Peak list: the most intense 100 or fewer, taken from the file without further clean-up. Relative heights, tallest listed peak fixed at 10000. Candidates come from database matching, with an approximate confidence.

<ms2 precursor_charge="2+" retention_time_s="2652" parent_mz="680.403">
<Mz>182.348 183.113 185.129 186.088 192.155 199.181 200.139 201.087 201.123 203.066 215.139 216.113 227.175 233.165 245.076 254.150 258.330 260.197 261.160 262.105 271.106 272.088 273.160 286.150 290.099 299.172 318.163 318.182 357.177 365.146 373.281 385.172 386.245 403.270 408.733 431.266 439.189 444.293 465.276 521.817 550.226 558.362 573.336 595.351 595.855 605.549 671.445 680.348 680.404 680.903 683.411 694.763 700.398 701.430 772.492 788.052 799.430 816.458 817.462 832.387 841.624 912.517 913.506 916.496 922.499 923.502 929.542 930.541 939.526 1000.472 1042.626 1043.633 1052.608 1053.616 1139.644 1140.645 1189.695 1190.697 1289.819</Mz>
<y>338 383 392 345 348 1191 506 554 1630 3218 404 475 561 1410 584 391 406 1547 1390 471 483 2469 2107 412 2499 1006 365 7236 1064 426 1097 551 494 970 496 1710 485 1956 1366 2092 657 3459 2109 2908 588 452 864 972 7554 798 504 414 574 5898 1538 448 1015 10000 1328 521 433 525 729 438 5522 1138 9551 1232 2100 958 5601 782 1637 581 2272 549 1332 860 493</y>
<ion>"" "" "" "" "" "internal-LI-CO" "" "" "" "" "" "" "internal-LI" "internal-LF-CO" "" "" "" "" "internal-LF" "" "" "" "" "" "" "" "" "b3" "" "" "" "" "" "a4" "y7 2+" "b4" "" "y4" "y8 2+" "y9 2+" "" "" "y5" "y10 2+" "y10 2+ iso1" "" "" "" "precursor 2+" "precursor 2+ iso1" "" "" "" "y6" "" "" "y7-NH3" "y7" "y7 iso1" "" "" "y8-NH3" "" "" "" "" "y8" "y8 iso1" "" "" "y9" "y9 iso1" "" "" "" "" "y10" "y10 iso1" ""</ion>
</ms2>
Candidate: GLFLIDKEGIVR
Assignment confidence: 99%
Alternatives: none close
Modifications: none
Chemical formula: C63H106N16O17
Theoretical neutral mass: 1358.7922 Da
Matched intensity: 58%
Backbone bonds with an ion: 7 of 11
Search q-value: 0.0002
Protein match: Thioredoxin peroxidase (CT1492, Q8KCD0)
Measured neutral mass: 1358.791 Da

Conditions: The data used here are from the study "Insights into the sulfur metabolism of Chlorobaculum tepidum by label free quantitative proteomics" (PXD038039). organism=Chlorobaculum tepidum TLS. Enzyme: trypsin. Fragmentation mode: HCD.